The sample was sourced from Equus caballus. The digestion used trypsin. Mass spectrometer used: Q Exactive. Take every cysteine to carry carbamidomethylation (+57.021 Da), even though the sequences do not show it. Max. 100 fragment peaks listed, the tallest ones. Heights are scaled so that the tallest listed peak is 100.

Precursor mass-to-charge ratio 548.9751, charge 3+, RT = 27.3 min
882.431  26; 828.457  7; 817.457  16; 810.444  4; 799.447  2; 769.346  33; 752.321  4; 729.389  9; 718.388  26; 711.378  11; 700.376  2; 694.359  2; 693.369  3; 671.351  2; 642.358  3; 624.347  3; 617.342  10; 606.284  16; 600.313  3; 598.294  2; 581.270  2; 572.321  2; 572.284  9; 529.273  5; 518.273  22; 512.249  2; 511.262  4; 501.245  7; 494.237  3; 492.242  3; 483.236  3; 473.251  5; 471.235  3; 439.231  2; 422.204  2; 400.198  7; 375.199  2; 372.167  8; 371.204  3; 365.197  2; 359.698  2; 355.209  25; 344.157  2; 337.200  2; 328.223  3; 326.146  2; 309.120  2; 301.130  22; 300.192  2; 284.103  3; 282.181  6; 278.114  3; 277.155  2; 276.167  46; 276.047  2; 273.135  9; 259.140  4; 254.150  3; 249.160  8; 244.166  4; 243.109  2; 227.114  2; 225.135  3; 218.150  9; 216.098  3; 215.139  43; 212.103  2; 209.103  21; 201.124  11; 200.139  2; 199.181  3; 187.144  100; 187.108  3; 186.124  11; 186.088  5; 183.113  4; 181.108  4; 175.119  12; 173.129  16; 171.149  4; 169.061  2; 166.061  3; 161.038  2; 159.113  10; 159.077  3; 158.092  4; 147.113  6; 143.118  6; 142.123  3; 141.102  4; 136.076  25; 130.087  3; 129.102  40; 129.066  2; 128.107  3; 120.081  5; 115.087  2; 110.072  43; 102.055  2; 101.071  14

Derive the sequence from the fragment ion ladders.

Precursor m/z 548.9751, charge 3+, neutral mass 1643.903 Da.

We read the y series from the C-terminus, starting from water plus a proton (19.018):
y1 147.113: +128.095 = K
y2 218.150: +71.037 = A
y3 355.209: +137.059 = H
y4 518.273: +163.064 = Y
y5 617.342: +99.069 = V
y6 718.388: +101.046 = T
y7 817.457: +99.069 = V
Last y ion to MH+: 827.45 = a gap that this step does not resolve

b series (read from the N-terminus; start 1.007, a proton):
b2 186.124: +185.117 = a gap consistent with G + K
b4 371.204: +185.080 = a gap consistent with A + N, or G + Q
b6 529.273: +158.069 = a gap consistent with A + S, or G + T
b7 642.358: +113.085 = L/I
b8 729.389: +87.031 = S
b9 828.457: +99.068 = V

These steps get as far as (185.117 Da)(185.080 Da)(158.069 Da)LSVVTVYHAK, leaving the gaps open. Read L as L or I.

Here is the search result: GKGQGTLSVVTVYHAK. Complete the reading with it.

185.117 Da is GK, whose residues add up to 185.116.
185.080 Da is GQ, whose residues add up to 185.080.
158.069 Da is GT, whose residues add up to 158.069.
Its calculated mass is 1643.900 Da, and the precursor gives 1643.903.

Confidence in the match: 99%
Ions assigned: {"y1": 147.113, "y2": 218.150, "y3": 355.209, "y4": 518.273, "y5": 617.342, "y6": 718.388, "y6++": 359.698, "y7": 817.457, "b2": 186.124, "b4": 371.204, "b6": 529.273, "b7": 642.358, "b8": 729.389, "b8++": 365.197, "b9": 828.457, "y1-H2O": 129.102, "y1-NH3": 130.087, "y2-H2O": 200.139, "y2-NH3": 201.124, "y3-H2O": 337.200, "y4-NH3": 501.245, "y5-NH3": 600.313, "y6-H2O": 700.376, "y7-H2O": 799.447, "y13-NH3++": 693.369, "b3-H2O": 225.135, "b6-H2O": 511.262, "b6-NH3": 512.249, "b7-H2O": 624.347, "b8-H2O": 711.378, "b9-H2O": 810.444, "int. GQG": 243.109, "int. LSV-H2O": 282.181, "int. LSV": 300.192, "int. GQGT": 344.157, "int. YHA": 372.167, "int. VYH": 400.198, "int. VYHA": 471.235, "Q immonium": 101.071, "H immonium": 110.072, "Y immonium": 136.076}